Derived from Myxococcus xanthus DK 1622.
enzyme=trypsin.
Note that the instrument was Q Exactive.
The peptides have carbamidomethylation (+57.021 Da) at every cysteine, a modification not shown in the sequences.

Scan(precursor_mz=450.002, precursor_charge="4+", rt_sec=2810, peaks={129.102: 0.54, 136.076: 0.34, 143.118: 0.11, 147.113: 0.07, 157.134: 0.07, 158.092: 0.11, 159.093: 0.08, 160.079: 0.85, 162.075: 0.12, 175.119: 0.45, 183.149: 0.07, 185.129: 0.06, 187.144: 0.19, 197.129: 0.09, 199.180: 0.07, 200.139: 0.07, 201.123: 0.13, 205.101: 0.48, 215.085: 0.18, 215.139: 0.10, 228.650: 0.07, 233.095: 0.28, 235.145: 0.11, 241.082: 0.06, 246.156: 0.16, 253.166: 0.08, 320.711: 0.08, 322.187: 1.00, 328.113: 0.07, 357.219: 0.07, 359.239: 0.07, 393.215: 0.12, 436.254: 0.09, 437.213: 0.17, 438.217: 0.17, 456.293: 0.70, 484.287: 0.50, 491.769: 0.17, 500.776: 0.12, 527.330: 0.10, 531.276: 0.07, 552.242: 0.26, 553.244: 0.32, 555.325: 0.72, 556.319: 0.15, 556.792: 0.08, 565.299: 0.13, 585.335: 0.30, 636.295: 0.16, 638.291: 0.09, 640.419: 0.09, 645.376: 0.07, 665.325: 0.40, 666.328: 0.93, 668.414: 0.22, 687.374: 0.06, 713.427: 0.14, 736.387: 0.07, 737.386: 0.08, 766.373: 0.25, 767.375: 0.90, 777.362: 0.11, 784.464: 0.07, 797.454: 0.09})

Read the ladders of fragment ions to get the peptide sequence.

Precursor m/z 450.002 at 4+ works out to 1795.979 Da neutral mass.

y series, C-terminal residue first, counted from water plus a proton (19.018):
y1 175.119: +156.101 = R
y2 246.156: +71.037 = A
y3 359.239: +113.083 = L/I
y4 456.293: +97.054 = P
y5 585.335: +129.042 = E
y6 713.427: +128.092 = K
y7 784.464: +71.037 = A
Mass difference, last y ion to MH+: 1012.52 = residues left unassigned

Reading the b ions from the N-terminus, with a proton (1.007) as the start:
b(n) 484.287: +483.280 = residues left unassigned
b(n) 555.325: +71.038 = A
b(n) 668.414: +113.089 = L/I
b(n) 797.454: +129.040 = E

Joining the ladders at b 797.454 and y 784.464: 216.08 = a mass that would fit D + T, or E + S

That gives [483.280]ALE[216.08]AKEPLAR; these steps do not settle the rest. Any L could be I.

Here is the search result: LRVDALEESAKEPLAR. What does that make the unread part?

483.280: LRVD, 483.281 by calculation
216.08: ES, 216.075 by calculation
Total: 1795.979 Da calculated, 1795.979 Da from the precursor.

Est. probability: 99%
Identified fragments: y1 (175.119), y2 (246.156), y3 (359.239), y4 (456.293), y4²⁺ (228.650), y5 (585.335), y6 (713.427), y6²⁺ (357.219), y7 (784.464), y8²⁺ (436.254), y9²⁺ (500.776), y10²⁺ (565.299), b4 (484.287), b5 (555.325), b6 (668.414), b7 (797.454), y1-NH3 (158.092), y9-H2O²⁺ (491.769), b2-NH3 (253.166), a5 (527.330)